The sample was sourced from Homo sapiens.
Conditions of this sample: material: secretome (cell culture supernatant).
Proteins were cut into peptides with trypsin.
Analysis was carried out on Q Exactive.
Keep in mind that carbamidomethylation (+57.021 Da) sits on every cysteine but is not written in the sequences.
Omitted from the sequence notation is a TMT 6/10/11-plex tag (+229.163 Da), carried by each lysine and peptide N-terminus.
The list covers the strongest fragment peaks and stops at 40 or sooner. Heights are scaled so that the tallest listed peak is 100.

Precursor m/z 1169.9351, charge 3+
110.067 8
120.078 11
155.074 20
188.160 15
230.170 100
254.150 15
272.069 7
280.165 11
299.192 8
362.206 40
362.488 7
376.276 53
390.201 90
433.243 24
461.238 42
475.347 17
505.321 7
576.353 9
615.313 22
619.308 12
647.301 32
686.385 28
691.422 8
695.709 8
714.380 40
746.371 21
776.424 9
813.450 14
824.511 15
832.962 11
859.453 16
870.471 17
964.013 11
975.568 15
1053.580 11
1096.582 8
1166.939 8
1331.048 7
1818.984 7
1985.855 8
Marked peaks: 376.276 [y1 +K] | 475.347 [y2 +V] | 824.511 [y5 +TFT] | 1053.580 [y7 +ND] | 776.424 [y11++] | 832.962 [y12++ +I] | 964.013 [y14++ +FD] | 390.201 [b1 +C] | 461.238 [b2 +A] | 615.313 [b4 +PG] | 714.380 [b5 +V] | 813.450 [b6 +V] | 870.471 [b7 +G] | 362.206 [a1] | 433.243 [a2] | 686.385 [a5] | 254.150 [internal PGV] | 230.170 [cleaved tag]
Proposed peptide: CAPGVVGPAEADIDFDIIRNDNDTFTVK
Confidence: 90%
Modifications: only the fixed ones
Share of listed intensity explained: 69%
Bonds covered: 13 of 27
Species: Homo sapiens
Measured neutral mass: 3506.783 Da
Residues whose order the peaks leave open: P3-G4, P8-D14, F15-D16, I18-D21, N22-D23, T24-T26